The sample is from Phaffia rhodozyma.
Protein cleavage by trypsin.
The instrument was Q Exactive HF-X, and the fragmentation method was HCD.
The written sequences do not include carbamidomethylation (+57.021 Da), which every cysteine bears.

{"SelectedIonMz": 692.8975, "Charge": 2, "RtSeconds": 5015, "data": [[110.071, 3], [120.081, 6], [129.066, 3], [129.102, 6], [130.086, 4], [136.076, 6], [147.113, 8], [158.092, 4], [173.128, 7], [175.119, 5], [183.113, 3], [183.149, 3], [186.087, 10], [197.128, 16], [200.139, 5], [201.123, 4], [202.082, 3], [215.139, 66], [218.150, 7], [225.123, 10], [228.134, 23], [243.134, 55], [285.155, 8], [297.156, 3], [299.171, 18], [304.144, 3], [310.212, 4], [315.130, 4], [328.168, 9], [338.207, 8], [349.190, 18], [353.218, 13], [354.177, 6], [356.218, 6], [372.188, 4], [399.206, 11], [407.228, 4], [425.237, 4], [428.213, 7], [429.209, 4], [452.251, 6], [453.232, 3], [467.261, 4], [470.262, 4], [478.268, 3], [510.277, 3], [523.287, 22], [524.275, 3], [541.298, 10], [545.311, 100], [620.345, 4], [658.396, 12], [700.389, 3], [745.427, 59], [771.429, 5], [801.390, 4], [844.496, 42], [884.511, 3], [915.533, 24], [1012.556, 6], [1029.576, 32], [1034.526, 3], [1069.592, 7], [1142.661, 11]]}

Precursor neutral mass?
1383.780 Da. Working: subtract the proton mass 1.00728 from the m/z, then multiply by 2.

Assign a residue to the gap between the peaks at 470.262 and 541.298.
The gap comes to 71.036. The residue that fits is alanine (A), residue mass 71.037.

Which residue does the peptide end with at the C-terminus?
Lysine, symbol K.

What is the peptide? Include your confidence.
EIINAVSIPVMAK
How sure: secure
Runners-up: -

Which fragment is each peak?
129.10 [y1-H2O], 130.09 [y1-NH3], 147.11 [y1], 158.09 [NA-CO internal], 186.09 [NA internal], 197.13 [PV internal], 200.14 [y2-H2O], 201.12 [y2-NH3], 215.14 [a2], 218.15 [y2], 225.12 [b2-H2O], 228.13 [IN internal], 243.13 [b2], 285.16 [NAV internal], 299.17 [INA internal], 310.21 [IPV internal], 328.17 [PVM internal], 338.21 [b3-H2O], 349.19 [y3], 356.22 [b3], 372.19 [NAVS internal], 399.21 [PVMA internal], 452.25 [b4-H2O], 453.23 [b4-NH3], 470.26 [b4], 523.29 [b5-H2O], 524.28 [b5-NH3], 541.30 [b5], 545.31 [y5], 658.40 [y6], 745.43 [y7], 844.50 [y8], 915.53 [y9], 1012.56 [y10-NH3], 1029.58 [y10], 1142.66 [y11]

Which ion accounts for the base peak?
The peak at m/z 545.311 comes from y5, that is, the last 5 residues (PVMAK), charge 1+.

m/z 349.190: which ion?
The ion observed at m/z 349.190 is y3. It represents the last 3 residues (MAK), charge 1+.

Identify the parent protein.
pyridoxal 5'-phosphate synthase (glutamine hydrolyzing) (A0A0F7SIU1), residues 100 to 112.

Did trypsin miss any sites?
No site was missed.